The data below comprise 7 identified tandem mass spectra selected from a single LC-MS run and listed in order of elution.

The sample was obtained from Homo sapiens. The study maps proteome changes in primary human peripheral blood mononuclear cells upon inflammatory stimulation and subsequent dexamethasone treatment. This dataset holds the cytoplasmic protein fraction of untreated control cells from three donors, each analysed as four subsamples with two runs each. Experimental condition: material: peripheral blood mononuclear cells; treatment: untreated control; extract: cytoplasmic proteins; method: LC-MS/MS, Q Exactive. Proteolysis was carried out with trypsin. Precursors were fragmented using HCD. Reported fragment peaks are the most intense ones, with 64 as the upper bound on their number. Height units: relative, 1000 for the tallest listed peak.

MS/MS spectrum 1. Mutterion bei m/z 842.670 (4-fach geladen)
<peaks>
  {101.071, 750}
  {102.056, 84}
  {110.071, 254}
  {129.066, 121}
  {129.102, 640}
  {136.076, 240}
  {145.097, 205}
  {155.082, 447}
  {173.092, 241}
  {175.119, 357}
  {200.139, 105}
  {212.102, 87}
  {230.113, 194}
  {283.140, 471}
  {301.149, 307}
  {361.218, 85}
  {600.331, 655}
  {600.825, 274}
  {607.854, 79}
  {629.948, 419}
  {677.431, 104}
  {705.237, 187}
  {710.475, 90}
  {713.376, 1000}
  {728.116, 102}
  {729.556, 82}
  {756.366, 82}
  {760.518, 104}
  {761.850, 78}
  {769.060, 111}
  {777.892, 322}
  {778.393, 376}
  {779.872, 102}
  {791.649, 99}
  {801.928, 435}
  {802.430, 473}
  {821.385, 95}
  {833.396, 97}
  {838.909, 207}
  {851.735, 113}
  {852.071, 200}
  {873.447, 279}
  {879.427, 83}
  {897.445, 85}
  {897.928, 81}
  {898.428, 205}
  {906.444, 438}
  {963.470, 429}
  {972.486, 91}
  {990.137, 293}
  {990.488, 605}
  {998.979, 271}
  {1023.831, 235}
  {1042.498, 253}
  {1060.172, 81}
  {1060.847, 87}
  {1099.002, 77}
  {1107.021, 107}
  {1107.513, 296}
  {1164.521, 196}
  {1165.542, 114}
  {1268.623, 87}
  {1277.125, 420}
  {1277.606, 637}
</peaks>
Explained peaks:
m/z 175.119: y1 +R
m/z 361.218: y3 +SV
m/z 873.447: y8
m/z 600.331: y11++ +ARV
m/z 713.376: y13++ +PE
m/z 777.892: y14++ +E
m/z 906.444: y16++ +QE
m/z 963.470: y17++ +N
m/z 998.979: y18++ +A
m/z 1042.498: y19++ +S
m/z 1107.021: y20++ +E
m/z 1164.521: y21++ +D
m/z 1277.125: y23++ +PK
m/z 851.735: y23+++
m/z 990.137: y27+++
m/z 173.092: b2 +AT
m/z 301.149: b3 +Q
m/z 897.445: y16-H2O++
m/z 897.928: y16-NH3++
m/z 990.488: y18-NH3++
m/z 1268.623: y23-NH3++
m/z 155.082: b2-H2O
m/z 283.140: b3-H2O
m/z 898.428: b17-H2O++
m/z 145.097: a2
m/z 212.102: internal-TQ-H2O
m/z 230.113: internal-TQ
m/z 101.071: Q immonium
m/z 102.056: E immonium
m/z 778.393: y14++ M+1
m/z 852.071: y23+++ M+1
Proposed sequence: ATQVGEKTPKDESANQEEPEARVPAQSESVR (high, 90%)
Mods: none
Elemental formula: C138H227N43O55
Theoretical neutral mass: 3366.6288 Da
Taxon: Homo sapiens
Stretches of unproven order: A1-T2, G5-T8, P9-K10, Q16-E17, P19-E20, A21-V23, P24-E28, S29-V30

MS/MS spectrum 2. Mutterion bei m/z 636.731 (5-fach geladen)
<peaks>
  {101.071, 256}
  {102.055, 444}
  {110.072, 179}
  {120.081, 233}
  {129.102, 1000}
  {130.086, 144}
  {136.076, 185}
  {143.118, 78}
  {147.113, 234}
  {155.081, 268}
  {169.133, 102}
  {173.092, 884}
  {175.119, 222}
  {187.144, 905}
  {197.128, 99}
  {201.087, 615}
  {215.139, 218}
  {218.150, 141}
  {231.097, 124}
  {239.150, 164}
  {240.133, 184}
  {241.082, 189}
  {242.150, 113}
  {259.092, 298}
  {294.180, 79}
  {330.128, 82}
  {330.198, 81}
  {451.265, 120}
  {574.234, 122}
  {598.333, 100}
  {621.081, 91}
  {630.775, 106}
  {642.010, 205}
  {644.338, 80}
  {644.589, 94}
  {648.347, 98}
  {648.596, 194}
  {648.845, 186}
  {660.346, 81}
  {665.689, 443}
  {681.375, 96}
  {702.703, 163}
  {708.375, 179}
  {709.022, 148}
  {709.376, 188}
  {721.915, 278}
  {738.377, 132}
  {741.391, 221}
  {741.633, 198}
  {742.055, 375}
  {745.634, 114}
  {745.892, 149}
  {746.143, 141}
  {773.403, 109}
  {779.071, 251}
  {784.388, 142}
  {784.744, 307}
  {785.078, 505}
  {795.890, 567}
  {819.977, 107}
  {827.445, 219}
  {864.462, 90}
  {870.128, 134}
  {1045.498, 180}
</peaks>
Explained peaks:
m/z 175.119: y1 +R
m/z 330.198: y5++
m/z 451.265: y7++ +LE
m/z 598.333: y14+++
m/z 642.010: y15+++ +M
m/z 665.689: y16+++ +A
m/z 708.375: y17+++ +Q
m/z 742.055: y18+++ +T
m/z 784.744: y19+++ +Q
m/z 827.445: y20+++ +K
m/z 870.128: y21+++ +Q
m/z 201.087: b2 +AE
m/z 330.128: b3 +E
m/z 173.092: a2
m/z 101.071: Q immonium
m/z 102.055: E immonium
m/z 110.072: H immonium
m/z 785.078: y19+++ M+1
Proposed sequence: AEEEIQKQTQAMQELHRVELEREKAR (very high, 99%)
Mods: none
Elemental formula: C132H223N43O46S
Theoretical neutral mass: 3178.6153 Da
Taxon: Homo sapiens
Stretches of unproven order: A1-E2, E4-I5, Q13-E19, L20-E21, R22-A25

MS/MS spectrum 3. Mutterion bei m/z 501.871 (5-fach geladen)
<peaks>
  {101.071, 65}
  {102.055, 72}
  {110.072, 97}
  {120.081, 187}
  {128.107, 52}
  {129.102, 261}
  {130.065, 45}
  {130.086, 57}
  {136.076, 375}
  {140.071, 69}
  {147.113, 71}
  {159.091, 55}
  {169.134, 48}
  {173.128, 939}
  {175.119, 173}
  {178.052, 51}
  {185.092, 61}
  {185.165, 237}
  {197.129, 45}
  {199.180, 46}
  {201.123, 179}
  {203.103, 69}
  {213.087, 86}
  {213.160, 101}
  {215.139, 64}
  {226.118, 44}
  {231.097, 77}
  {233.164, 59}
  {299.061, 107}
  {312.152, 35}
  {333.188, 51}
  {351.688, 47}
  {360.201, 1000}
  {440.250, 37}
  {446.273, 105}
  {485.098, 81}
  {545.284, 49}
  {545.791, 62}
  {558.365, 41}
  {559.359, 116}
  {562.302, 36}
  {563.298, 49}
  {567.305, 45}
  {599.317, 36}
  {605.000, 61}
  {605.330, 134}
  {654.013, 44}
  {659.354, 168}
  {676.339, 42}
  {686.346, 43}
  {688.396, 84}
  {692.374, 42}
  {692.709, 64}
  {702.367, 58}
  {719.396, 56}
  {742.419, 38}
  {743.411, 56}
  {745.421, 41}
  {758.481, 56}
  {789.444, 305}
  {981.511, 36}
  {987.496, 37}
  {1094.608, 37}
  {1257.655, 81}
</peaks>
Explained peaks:
m/z 175.119: y1 +R
m/z 719.396: y5
m/z 360.201: y5++
m/z 545.791: y8++ +QKD
m/z 567.305: y13+++
m/z 605.000: y14+++ +L
m/z 659.354: y15+++ +Y
m/z 692.374: y16+++ +V
m/z 201.123: b2 +SL
m/z 702.367: y5-NH3
m/z 351.688: y5-NH3++
m/z 312.152: b3-H2O
m/z 173.128: a2
m/z 185.092: internal-DP-CO
m/z 203.103: internal-ET-CO
m/z 213.087: internal-DP
m/z 226.118: internal-PQ
m/z 231.097: internal-ET
m/z 545.284: internal-PQYR
m/z 562.302: internal-YLER
m/z 101.071: Q immonium
m/z 102.055: E immonium
m/z 136.076: Y immonium
m/z 692.709: y16+++ M+1
Proposed sequence: SLETVYLERNPLQKDPQYRR (high, 90%)
Mods: none
Elemental formula: C110H177N33O34
Theoretical neutral mass: 2504.3136 Da
Taxon: Homo sapiens
Stretches of unproven order: S1-L2, E3-T4, E8-L12, Q13-D15, P16-R19

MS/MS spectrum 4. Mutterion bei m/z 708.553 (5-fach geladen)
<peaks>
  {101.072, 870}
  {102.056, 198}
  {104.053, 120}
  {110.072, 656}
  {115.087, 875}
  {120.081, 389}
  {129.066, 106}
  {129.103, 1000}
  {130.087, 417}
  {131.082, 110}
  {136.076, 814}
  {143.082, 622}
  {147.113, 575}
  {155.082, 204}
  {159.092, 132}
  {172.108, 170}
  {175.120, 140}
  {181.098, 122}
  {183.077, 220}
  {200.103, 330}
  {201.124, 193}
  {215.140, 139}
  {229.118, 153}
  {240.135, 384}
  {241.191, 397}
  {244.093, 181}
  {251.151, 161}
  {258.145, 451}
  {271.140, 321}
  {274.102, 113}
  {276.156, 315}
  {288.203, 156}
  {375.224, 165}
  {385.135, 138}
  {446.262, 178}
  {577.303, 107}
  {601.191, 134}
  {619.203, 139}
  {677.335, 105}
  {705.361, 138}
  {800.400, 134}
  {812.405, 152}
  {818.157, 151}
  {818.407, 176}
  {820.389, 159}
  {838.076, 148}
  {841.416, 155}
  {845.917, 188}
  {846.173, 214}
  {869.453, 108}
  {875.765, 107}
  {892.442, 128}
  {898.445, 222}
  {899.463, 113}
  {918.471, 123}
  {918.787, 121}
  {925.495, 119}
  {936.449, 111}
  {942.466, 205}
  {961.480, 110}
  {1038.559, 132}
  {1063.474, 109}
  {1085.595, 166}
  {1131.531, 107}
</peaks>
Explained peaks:
m/z 147.113: y1 +K
m/z 276.156: y2 +E
m/z 375.224: y3 +V
m/z 446.262: y4 +A
m/z 577.303: y5 +M
m/z 705.361: y6 +Q
m/z 820.389: y7 +D
m/z 1063.474: y9 +NE
m/z 1131.531: y18++
m/z 838.076: y20+++ +HL
m/z 875.765: y21+++ +I
m/z 918.471: y22+++ +K
m/z 961.480: y23+++ +E
m/z 143.082: b2 +AA
m/z 271.140: b3 +Q
m/z 129.103: y1-H2O
m/z 130.087: y1-NH3
m/z 258.145: y2-H2O
m/z 936.449: y15-H2O++
m/z 115.087: a2
m/z 172.108: internal-AQ-CO
m/z 200.103: internal-AQ
m/z 201.124: internal-DL-CO
m/z 229.118: internal-DL
m/z 244.093: internal-NE
m/z 251.151: internal-IH
m/z 274.102: internal-ASD
m/z 101.072: Q immonium
m/z 102.056: E immonium
m/z 104.053: M immonium
m/z 110.072: H immonium
m/z 120.081: F immonium
m/z 159.092: W immonium
Proposed sequence: AAQASDLEKIHLDEKSFRWLHNEDQMAVEK (very high, 99%)
Mods: none
Elemental formula: C154H240N44O50S
Theoretical neutral mass: 3537.7311 Da
Taxon: Homo sapiens
Stretches of unproven order: A4-L7, H11-L12, D13-H21, N22-E23

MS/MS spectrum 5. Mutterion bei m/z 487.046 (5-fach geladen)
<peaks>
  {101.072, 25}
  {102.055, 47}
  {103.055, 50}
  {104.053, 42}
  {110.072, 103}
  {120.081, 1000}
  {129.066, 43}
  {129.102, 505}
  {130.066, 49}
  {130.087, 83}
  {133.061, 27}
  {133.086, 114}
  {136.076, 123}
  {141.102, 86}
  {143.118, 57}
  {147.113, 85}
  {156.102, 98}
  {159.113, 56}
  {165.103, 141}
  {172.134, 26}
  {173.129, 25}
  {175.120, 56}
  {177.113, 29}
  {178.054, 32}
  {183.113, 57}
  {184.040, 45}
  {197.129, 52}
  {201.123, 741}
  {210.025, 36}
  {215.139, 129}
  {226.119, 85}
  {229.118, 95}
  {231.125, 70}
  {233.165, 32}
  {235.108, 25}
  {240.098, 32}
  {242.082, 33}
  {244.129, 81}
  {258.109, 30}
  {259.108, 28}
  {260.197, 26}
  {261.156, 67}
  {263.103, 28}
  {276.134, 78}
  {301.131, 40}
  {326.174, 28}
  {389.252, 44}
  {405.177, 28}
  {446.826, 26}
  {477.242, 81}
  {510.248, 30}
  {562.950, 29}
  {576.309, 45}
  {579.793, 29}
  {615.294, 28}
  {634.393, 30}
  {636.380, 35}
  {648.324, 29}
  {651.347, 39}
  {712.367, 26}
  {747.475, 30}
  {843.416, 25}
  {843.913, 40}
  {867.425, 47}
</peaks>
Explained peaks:
m/z 147.113: y1 +K
m/z 261.156: y2 +N
m/z 389.252: y3 +K
m/z 651.347: y5 +FD
m/z 326.174: y5++
m/z 867.425: y7 +TD
m/z 579.793: y9++ +YK
m/z 648.324: y10++ +H
m/z 712.367: y11++ +K
m/z 843.416: y13++ +FD
m/z 229.118: b2 +DI
m/z 129.102: y1-H2O
m/z 130.087: y1-NH3
m/z 244.129: y2-NH3
m/z 201.123: a2
m/z 235.108: internal-FD-CO
m/z 240.098: internal-QE-H2O
m/z 258.109: internal-QE
m/z 263.103: internal-FD
m/z 276.134: internal-FQ
m/z 301.131: internal-HY
m/z 405.177: internal-FQE
m/z 101.072: Q immonium
m/z 102.055: E immonium
m/z 110.072: H immonium
m/z 120.081: F immonium
m/z 136.076: Y immonium
m/z 843.913: y13++ M+1
Proposed sequence: DIFQEIFDKHYKTDFDKNK (very high, 99%)
Mods: none
Elemental formula: C112H163N27O34
Theoretical neutral mass: 2430.1856 Da
Taxon: Homo sapiens
Stretches of unproven order: D1-I2, F3-I6, F7-D8, Y11-K12, T13-D14, F15-D16

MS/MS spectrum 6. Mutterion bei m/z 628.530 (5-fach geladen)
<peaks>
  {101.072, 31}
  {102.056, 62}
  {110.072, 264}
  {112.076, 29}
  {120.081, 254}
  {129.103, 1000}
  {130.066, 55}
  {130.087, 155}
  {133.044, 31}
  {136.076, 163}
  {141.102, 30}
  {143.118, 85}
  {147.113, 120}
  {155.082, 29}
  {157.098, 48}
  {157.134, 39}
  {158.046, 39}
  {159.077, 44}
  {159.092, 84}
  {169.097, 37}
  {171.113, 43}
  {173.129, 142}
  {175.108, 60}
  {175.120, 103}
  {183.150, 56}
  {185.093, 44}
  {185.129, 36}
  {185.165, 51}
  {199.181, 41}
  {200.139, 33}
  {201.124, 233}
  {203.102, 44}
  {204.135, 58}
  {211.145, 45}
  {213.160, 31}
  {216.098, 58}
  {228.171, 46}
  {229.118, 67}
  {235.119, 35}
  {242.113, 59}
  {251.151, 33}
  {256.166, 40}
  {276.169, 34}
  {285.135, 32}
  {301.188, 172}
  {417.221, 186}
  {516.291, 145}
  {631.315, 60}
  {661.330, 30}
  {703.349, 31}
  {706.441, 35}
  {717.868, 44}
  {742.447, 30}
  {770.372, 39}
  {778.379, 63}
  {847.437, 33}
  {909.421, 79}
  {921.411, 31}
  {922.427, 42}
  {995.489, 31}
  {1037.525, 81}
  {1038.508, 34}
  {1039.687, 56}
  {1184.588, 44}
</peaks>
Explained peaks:
m/z 175.120: y1 +R
m/z 417.221: y4 +GGQ
m/z 516.291: y5 +V
m/z 631.315: y6 +D
m/z 778.379: y7 +F
m/z 909.421: y8 +M
m/z 1037.525: y9 +K
m/z 1184.588: y10 +F
m/z 661.330: y11++ +H
m/z 717.868: y12++ +L
m/z 228.171: b2 +VK
m/z 211.145: b2-NH3
m/z 101.072: Q immonium
m/z 102.056: E immonium
m/z 110.072: H immonium
m/z 120.081: F immonium
Proposed sequence: VKTTGIVETHFTFKDLHFKMFDVGGQR (high, 90%)
Mods: none
Elemental formula: C144H220N38O39S
Theoretical neutral mass: 3137.6121 Da
Stretches of unproven order: V1-K2, T3-D15, G24-Q26

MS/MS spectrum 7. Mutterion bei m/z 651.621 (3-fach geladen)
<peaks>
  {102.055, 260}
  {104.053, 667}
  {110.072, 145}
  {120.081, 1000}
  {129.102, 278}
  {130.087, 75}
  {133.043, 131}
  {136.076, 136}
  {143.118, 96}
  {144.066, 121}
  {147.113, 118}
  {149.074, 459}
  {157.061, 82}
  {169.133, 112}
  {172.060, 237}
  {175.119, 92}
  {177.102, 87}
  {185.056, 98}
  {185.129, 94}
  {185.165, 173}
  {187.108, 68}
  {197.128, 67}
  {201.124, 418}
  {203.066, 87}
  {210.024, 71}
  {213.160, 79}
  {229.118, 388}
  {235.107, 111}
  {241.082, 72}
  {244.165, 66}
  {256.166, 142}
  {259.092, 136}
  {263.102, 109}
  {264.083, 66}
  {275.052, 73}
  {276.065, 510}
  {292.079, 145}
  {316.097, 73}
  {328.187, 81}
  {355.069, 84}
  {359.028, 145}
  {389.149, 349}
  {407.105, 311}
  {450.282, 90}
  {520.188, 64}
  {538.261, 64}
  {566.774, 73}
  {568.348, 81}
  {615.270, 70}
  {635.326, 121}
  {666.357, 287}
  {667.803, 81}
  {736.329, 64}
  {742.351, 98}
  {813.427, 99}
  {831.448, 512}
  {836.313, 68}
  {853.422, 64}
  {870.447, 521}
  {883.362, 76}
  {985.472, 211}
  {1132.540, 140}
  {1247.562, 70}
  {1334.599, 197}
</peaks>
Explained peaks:
m/z 147.113: y1 +K
m/z 450.282: y3 +RF
m/z 666.357: y5 +SE
m/z 813.427: y6 +F
m/z 870.447: y7 +G
m/z 985.472: y8 +D
m/z 1132.540: y9 +F
m/z 566.774: y9++
m/z 1247.562: y10 +D
m/z 1334.599: y11 +S
m/z 667.803: y11++
m/z 292.079: b2 +MC[+57.0215]
m/z 407.105: b3 +D
m/z 520.188: b4 +L
m/z 129.102: y1-H2O
m/z 130.087: y1-NH3
m/z 853.422: y7-NH3
m/z 264.083: a2
m/z 328.187: internal-DLV
m/z 389.149: internal-C[+57.0215]DL
m/z 102.055: E immonium
m/z 104.053: M immonium
m/z 120.081: F immonium
m/z 133.043: C(cam) immonium
Proposed sequence: MC[+57.0215]DLVSDFDGFSERFK (very high, 99%)
Mods: carbamidomethylation on C2
Elemental formula: C85H125N21O28S2
Theoretical neutral mass: 1951.8444 Da
Taxon: Homo sapiens
Stretches of unproven order: M1-C2, S12-E13, R14-F15